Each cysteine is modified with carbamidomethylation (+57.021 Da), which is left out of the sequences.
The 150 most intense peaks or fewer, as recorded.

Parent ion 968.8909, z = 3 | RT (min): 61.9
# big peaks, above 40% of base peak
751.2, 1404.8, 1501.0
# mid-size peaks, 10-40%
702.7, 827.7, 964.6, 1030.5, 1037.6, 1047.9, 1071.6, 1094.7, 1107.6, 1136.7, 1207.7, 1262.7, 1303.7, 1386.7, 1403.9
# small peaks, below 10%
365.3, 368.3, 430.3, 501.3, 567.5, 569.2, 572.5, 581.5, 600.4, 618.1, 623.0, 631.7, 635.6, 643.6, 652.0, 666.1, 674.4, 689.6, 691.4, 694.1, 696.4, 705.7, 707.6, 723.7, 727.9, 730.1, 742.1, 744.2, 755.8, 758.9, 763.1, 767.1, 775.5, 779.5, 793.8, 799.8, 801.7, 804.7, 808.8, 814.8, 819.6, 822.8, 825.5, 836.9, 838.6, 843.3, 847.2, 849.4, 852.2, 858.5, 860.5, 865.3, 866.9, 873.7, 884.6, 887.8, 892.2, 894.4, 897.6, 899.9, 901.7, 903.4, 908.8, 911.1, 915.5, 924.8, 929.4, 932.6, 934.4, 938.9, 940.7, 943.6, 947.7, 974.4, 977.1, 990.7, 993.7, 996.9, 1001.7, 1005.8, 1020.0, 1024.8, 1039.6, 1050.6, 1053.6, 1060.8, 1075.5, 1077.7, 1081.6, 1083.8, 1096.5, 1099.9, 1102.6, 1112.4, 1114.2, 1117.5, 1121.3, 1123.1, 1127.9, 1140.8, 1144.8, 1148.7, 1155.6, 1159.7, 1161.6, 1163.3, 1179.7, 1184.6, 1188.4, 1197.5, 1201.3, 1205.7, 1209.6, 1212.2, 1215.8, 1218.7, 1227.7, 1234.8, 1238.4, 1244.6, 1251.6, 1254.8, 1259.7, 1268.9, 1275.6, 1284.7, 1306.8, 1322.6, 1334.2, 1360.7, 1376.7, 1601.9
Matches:
1. AAPAGPPSKSVSGPVTPPVAPVLNLVAPVSK	90%
Mods: none
Molecular formula: C133H222N34O38
Intensity explained: 35%
Measured neutral mass: 2903.651 Da
Order not fixed by the main ion series: A1-G5, P6-S12, P14-V15, P21-V22, N24-L25, P28-K31
Annotation: y15++ or b17++ at 751.2; b16 at 1404.8; y15 at 1501.0; y11 at 1136.7; b16-H2O at 1386.7; y14 at 1403.9; y12 at 1207.7; b15 at 1303.7; y14++ or b16++ at 702.7; y8 at 827.7; b13 at 1107.6; b23-H2O++ at 1030.5; y4 at 430.3; b12 at 1050.6; b18++ at 799.8; y24-H2O++ at 1163.3; y9 at 940.7; y16 at 1601.9; y5 at 501.3; y13 at 1306.8; b5 at 368.3; y6 at 600.4

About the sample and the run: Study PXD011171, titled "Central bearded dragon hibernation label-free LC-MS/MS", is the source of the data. Taxonomy: Pogona vitticeps. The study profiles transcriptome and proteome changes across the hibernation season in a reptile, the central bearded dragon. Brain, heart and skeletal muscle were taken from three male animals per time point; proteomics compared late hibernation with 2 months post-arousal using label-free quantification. Protease: trypsin. Note that the instrument was Orbitrap Fusion Lumos. Fragment m/z values are accurate only to about 0.5.